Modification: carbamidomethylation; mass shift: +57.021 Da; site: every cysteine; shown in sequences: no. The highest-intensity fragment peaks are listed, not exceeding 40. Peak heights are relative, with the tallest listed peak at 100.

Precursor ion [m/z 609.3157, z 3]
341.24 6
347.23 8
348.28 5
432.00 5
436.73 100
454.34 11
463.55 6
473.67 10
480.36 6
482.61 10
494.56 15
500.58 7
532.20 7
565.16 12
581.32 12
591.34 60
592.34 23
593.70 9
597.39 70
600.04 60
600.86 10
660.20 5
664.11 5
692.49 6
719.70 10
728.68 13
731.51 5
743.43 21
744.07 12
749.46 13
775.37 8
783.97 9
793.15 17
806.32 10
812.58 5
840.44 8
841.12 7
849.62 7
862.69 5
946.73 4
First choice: (+26)-SKEHANIGTIGHVDHGK
Certainty: 0.80
Precursor neutral mass: 1824.925 Da
What each peak is:
743.43 b14^2+
793.15 y15^2+
728.68 y14^2+
749.46 y7
806.32 b7
482.61 y9^2+ or b9^2+
783.97 y15-H2O^2+
840.44 b16^2+
341.24 y3
692.49 y6
731.51 y7-H2O

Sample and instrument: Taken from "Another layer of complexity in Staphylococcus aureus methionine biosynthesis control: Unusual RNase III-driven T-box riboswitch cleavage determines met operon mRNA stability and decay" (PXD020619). Sample source (organism): Staphylococcus aureus subsp. aureus str. Newman. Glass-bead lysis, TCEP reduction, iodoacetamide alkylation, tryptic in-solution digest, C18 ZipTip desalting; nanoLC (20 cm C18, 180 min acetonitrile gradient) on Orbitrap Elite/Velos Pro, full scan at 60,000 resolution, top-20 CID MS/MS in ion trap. Experimental condition: strain: Newman; material: cells; medium: chemically defined medium without methionine; treatment: methionine addition after methionine deprivation; dose: 10 mM methionine. Proteins were cut into peptides with trypsin. Expect fragment mass errors of up to 0.5 m/z.